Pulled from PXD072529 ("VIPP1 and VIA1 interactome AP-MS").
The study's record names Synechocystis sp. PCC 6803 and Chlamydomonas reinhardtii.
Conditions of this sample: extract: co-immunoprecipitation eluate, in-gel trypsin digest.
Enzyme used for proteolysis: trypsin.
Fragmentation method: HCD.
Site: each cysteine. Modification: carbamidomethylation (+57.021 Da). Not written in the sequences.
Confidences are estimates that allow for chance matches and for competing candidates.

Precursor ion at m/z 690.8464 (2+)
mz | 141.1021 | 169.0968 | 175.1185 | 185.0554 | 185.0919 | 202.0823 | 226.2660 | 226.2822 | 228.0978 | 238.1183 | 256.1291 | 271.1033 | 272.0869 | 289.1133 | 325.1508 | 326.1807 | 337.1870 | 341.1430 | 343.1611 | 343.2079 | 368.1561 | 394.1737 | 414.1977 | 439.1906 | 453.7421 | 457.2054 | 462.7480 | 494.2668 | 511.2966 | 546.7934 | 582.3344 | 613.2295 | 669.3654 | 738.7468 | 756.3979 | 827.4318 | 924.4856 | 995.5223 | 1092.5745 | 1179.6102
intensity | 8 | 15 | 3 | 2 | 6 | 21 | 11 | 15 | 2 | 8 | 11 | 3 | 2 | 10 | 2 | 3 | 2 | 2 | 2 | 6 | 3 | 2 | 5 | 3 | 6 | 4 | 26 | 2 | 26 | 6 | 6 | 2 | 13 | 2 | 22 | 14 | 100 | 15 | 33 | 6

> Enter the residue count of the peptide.
15 amino acid residues.

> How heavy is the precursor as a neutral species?
1379.678 Da; that is (m/z − 1.00728) times 2.

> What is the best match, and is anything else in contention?
SNSPAPASSAPAPAR (99%)

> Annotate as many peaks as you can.
175.1185 y1+, 343.2079 y3+, 511.2966 y5+, 582.3344 y6+, 669.3654 y7+, 756.3979 y8+, 827.4318 y9+, 924.4856 y10+, 462.7480 y10++, 995.5223 y11+, 1092.5745 y12+, 546.7934 y12++, 1179.6102 y13+, 202.0823 b2+, 289.1133 b3+, 457.2054 b5+, 326.1807 y3-NH3+, 494.2668 y5-NH3+, 453.7421 y10-H2O++, 185.0554 b2-NH3+, 271.1033 b3-H2O+, 272.0869 b3-NH3+, 368.1561 b4-H2O+, 439.1906 b5-H2O+, 141.1021 int PA-CO, 169.0968 int PA, 185.0919 int SP, 238.1183 int SPA-H2O, 256.1291 int SPA, 337.1870 int PAPA, 343.1611 int PASS, 414.1977 int PASSA

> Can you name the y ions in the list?
y1, y3, y5, y6, y7, y8, y9, y10, y11, y12 and y13.

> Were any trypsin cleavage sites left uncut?
Zero.

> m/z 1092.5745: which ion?
The peak at m/z 1092.5745 is assigned to y12+, which represents the last 12 residues (PAPASSAPAPAR), charge 1+.

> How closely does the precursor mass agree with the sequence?
Against the calculated m/z of 690.8469, the error is -0.8 ppm.